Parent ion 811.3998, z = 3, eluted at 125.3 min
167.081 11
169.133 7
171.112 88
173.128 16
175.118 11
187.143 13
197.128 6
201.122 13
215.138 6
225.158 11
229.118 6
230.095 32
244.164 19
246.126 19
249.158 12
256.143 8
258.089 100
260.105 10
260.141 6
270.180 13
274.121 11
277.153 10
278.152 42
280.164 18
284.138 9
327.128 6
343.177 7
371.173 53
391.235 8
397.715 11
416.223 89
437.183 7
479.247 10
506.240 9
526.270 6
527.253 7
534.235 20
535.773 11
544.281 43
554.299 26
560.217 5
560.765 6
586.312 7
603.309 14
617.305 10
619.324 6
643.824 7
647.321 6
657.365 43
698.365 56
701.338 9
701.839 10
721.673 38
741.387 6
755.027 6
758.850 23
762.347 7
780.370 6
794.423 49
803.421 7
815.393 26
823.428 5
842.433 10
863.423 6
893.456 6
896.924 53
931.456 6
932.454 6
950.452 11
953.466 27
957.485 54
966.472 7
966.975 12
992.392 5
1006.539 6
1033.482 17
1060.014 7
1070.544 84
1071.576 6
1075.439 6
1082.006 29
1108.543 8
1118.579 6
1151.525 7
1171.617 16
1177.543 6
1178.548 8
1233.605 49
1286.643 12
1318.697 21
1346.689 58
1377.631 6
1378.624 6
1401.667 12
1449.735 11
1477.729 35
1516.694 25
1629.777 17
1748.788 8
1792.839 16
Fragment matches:
175.118: y1
416.223: y4
544.281: y5
657.365: y6
794.423: y7
397.715: y7^2+
957.485: y8
479.247: y8^2+
1171.617: y10
586.312: y10^2+
1286.643: y11
643.824: y11^2+
1401.667: y12
701.338: y12^2+
1516.694: y13
758.850: y13^2+
1629.777: y14
815.393: y14^2+
1792.839: y15
896.924: y15^2+
953.466: y16^2+
1033.482: y17^2+
1082.006: y18^2+
721.673: y18^3+
171.112: b2
270.180: b3
526.270: y5-H2O
527.253: y5-NH3
371.173: PC(+57.02)I internal
437.183: C(+57.02)IY internal
534.235: PC(+57.02)IY internal
647.321: PC(+57.02)IYL internal
762.347: PC(+57.02)IYLD internal
701.839: y12^2+ isotope
Best hit: AVVPC(+57.02)IYLDDDTIYHLQPSGR (high, 99%)
Modifications: carbamidomethylation on C5
Molecular formula: C108H166N28O34S
Theoretical neutral mass: 2431.1842 Da
Precursor error: -2.7 ppm
Bonds covered: 16 of 20
Protein: S-adenosylmethionine synthase (MAT2A, A0A671UVG1)
Position in protein: 229-249
Order not shown by the fragments: A1-V2, T12-I13, P18-G20

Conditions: Sample source (organism): Sparus aurata. Conditions of this sample: material: skin mucus; treatment: hypoxia. The digesting enzyme was trypsin. Data acquired on Q Exactive.